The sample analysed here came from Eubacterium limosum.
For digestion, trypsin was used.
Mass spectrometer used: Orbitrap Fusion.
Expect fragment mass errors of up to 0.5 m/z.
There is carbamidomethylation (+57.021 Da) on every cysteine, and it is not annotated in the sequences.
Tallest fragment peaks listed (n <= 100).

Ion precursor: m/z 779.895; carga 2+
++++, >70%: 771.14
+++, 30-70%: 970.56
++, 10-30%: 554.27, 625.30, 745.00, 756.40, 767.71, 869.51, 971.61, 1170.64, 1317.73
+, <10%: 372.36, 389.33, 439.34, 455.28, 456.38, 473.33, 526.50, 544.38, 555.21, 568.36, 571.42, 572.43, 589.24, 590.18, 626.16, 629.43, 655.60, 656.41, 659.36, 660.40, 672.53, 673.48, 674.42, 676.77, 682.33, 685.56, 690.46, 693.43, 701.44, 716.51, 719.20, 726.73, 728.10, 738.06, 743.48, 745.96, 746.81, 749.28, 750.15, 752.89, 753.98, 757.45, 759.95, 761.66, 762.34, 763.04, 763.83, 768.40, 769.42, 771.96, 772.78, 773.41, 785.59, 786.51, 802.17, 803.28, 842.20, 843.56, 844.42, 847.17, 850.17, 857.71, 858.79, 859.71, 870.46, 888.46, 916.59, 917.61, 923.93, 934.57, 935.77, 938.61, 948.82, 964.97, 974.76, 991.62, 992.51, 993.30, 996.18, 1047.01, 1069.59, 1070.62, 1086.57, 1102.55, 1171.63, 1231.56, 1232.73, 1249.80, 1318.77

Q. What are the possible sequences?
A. {"QLFTVTLMGEEYK": "99%"}

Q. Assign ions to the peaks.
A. 771.14 [prec-18(2+)] | 970.56 [y8] | 625.30 [y5] | 756.40 [y6] | 869.51 [y7] | 1170.64 [y10] | 971.61 [y8 13C] | 1317.73 [y11] | 757.45 [y6 13C] | 1069.59 [y9] | 626.16 [y5 13C] | 672.53 [b6-18] | 917.61 [b8-17] | 1318.77 [y11 13C] | 1171.63 [y10 13C] | 439.34 [y3] | 916.59 [b8-18] | 572.43 [b5-17] | 571.42 [b5-18] | 1070.62 [y9 13C] | 786.51 [b7-17] | 568.36 [y4] | 785.59 [b7-18] | 934.57 [b8] | 389.33 [b3] | 870.46 [y7 13C] | 1232.73 [b11-17]